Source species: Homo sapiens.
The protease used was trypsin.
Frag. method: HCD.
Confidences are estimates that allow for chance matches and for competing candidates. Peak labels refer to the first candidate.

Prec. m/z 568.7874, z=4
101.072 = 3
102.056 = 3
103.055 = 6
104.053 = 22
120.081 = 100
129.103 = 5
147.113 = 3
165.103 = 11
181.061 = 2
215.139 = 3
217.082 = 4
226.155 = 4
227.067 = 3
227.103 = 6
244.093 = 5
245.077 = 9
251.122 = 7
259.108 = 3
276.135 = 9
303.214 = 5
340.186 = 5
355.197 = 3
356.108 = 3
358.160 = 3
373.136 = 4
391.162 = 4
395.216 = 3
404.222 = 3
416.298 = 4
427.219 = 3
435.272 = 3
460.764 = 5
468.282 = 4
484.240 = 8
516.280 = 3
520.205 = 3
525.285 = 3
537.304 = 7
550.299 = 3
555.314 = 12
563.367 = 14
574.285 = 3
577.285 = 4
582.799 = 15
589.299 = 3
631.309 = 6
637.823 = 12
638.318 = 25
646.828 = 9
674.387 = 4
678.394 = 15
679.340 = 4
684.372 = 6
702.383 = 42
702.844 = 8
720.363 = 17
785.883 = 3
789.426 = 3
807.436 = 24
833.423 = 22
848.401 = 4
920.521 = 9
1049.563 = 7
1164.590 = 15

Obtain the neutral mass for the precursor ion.
2271.120 Da, i.e. (m/z − 1.00728) × 4.

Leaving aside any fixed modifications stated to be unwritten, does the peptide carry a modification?
None.

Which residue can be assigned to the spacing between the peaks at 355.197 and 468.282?
They sit 113.085 apart, and that matches leucine or isoleucine (L/I) (residue mass 113.084).

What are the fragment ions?
y1 +K at 147.113, y2 +R at 303.214, y3 +L at 416.298, y4 +F at 563.367, y5 +D at 678.394, y6 +E at 807.436, y6 2+ at 404.222, y7 +I at 920.521, y7 2+ at 460.764, y8 +E at 1049.563, y8 2+ at 525.285, y9 +D at 1164.590, y9 2+ at 582.799, y10 2+ +Q at 646.828, y11 2+ +F at 720.363, y12 2+ +M at 785.883, b2 +KP at 226.155, b3 +E at 355.197, b4 +I at 468.282, b5 +S at 555.314, b6 +F at 702.383, b7 +M at 833.423, y1-H2O at 129.103, y6-H2O at 789.426, y6-H2O 2+ at 395.216, y8-H2O 2+ at 516.280, y9-NH3 2+ at 574.285, y10-H2O 2+ at 637.823, y10-NH3 2+ at 638.318, b5-H2O at 537.304, b6-H2O at 684.372, a6 at 674.387, internal DE-CO at 217.082, internal DE-H2O at 227.067, internal PE at 227.103, internal QD at 244.093, internal DE at 245.077, internal FQ at 276.135, internal PEI at 340.186, internal DEI at 358.160, internal QDE at 373.136, internal FQD at 391.162, internal PEIS at 427.219, internal FQDE at 520.205, immonium Q at 101.072, immonium E at 102.056, immonium M at 104.053, immonium F at 120.081

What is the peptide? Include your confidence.
  KPEISFMFQDEIEDFLRK, probability 0.99

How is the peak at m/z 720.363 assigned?
The peak at m/z 720.363 is assigned to y11 2+, which represents the last 11 residues (FQDEIEDFLRK), charge 2+.

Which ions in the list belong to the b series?
b2, b3, b4, b5, b6 and b7.

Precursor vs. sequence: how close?
The calculated m/z comes out at 568.7884, for an error of -1.8 ppm.

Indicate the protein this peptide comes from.
E3 UFM1-protein ligase 1 (UFL1, O94874), residues 471 to 488.